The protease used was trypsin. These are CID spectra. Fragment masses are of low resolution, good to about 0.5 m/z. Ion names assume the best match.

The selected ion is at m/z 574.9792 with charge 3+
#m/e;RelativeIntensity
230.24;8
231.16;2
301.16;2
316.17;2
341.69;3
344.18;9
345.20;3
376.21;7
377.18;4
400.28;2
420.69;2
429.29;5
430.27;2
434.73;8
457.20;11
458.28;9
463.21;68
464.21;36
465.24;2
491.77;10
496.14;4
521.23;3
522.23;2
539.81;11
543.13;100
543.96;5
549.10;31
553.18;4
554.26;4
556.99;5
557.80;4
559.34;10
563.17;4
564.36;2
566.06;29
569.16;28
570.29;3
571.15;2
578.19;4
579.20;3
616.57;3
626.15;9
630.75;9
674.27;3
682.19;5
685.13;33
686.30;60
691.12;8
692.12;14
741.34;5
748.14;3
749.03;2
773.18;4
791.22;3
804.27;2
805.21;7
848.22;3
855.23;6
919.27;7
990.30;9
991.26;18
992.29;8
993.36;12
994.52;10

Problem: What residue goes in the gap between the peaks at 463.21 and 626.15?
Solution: The distance between the peaks is 162.94, which fits the residue mass of tyrosine (Y), 163.06.

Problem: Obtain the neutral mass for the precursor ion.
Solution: The value is 1721.916 Da, the product of (m/z − 1.00728) and 3.

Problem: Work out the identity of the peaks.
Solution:
376.21: y1
463.21: y2
626.15: y3
741.34: y4
855.23: y5
521.23: y6++
682.19: b4
434.73: b5++
491.77: b6++
549.10: b7++
630.75: b8++
674.27: b9++

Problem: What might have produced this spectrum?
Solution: {"[TMT6plex]-TTHLWNDYSK[TMT6plex]": 0.99}

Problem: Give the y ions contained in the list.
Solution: y1, y2, y3, y4, y5 and y6.

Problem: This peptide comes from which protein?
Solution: Mitochondrial ubiquitin ligase activator of NFKB 1 (Mul1, Q8VCM5), residues 106 to 115.